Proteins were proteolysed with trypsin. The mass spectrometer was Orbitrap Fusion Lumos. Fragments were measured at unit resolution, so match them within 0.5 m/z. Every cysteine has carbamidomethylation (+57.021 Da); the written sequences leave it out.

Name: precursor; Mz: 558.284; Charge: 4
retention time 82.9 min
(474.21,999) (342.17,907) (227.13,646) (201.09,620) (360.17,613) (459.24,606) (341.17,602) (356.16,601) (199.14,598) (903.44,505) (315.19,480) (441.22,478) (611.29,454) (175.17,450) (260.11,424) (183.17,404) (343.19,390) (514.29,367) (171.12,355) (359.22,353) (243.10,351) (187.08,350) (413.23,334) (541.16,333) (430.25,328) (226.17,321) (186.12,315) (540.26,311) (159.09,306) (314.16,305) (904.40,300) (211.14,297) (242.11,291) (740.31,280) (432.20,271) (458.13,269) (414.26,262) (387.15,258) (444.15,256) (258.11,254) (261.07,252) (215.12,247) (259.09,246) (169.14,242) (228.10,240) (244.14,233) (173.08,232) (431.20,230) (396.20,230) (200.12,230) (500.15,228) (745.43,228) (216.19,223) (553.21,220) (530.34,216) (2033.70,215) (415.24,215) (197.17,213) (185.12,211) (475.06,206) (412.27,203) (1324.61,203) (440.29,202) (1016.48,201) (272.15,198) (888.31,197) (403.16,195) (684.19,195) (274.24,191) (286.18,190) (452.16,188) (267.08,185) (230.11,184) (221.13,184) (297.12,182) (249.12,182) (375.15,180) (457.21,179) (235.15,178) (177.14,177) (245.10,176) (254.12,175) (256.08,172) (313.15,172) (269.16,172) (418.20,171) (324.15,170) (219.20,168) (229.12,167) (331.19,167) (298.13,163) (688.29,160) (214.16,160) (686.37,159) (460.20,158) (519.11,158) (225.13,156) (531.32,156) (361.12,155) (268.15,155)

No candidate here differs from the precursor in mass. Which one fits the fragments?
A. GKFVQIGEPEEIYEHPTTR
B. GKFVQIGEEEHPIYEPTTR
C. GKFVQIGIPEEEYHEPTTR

Choose A, GKFVQIGEPEEIYEHPTTR. b and y ions that find a matching peak: 14 for A, 10 for B and 11 for C.

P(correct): 99%
Annotation:
474.21 y4
903.44 y7
315.19 b3-18
611.29 y5
175.17 y1
430.25 b8^2
186.12 b2
904.40 y7 iso1
740.31 y6
432.20 b4
458.13 y11^3
258.11 y2-18
169.14 b2-17
475.06 y4 iso1
1016.48 y8
452.16 y7^2 or y11-18^3
457.21 y4-17
686.37 y11^2 or b18^3